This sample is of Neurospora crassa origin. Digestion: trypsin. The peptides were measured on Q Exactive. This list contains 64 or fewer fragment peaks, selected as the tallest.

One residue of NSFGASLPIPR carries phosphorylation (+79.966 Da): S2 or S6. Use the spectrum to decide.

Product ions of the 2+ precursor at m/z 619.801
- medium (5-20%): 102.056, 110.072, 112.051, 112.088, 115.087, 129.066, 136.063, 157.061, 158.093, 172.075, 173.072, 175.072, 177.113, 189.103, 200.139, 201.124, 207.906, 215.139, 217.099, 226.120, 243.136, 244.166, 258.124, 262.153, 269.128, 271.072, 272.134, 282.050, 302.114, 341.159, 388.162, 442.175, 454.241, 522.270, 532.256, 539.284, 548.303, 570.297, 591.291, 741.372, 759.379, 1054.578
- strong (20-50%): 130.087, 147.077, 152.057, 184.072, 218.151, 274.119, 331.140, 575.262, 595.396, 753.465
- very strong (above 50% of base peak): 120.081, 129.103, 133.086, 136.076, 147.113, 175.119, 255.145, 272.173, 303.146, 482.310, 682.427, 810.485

The modification resides on S2; written in full, NS[Phospho]FGASLPIPR. It is S2, and not S6, that fits y6+ at 682.427, y7+ at 753.465 and y8+ at 810.485.

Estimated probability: 99%
Marked peaks:
112.088,immonium R-NH3
120.081,immonium F
158.093,y1-NH3+
175.119,y1+
184.072,b2-H3PO4+
255.145,y2-NH3+
272.173,y2+
282.050,b2+
331.140,b3-H3PO4+
388.162,b4-H3PO4+
482.310,y4+
595.396,y5+
682.427,y6+
753.465,y7+
810.485,y8+